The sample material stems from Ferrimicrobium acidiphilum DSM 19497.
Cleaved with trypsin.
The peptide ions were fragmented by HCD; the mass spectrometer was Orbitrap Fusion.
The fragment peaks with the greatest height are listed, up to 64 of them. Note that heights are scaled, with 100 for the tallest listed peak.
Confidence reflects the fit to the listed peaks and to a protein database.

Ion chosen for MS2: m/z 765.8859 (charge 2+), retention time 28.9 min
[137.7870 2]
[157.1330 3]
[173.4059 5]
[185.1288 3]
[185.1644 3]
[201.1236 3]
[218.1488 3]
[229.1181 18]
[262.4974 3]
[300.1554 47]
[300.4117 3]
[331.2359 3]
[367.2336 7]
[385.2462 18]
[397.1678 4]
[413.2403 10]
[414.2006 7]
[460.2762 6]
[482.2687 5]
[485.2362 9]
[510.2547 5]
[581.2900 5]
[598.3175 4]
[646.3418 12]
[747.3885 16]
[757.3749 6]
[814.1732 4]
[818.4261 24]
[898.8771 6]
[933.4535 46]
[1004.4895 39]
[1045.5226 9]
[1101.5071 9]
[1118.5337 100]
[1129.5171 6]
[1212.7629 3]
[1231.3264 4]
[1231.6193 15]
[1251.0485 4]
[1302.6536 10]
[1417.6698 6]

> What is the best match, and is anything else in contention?
IDAINADATGEELAK [0.99]

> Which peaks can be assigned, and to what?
[(157.1330, "internal AI-CO"), (185.1288, "internal AI"), (201.1236, "a2"), (218.1488, "y2"), (229.1181, "b2"), (300.1554, "b3"), (331.2359, "y3"), (385.2462, "a4"), (413.2403, "b4"), (414.2006, "internal DAIN"), (460.2762, "y4"), (510.2547, "b5-NH3"), (581.2900, "b6-NH3"), (598.3175, "b6"), (646.3418, "y6"), (747.3885, "y7"), (757.3749, "p-NH3(2+)"), (818.4261, "y8"), (933.4535, "y9"), (1004.4895, "y10"), (1101.5071, "y11-NH3"), (1118.5337, "y11"), (1231.6193, "y12"), (1302.6536, "y13"), (1417.6698, "y14")]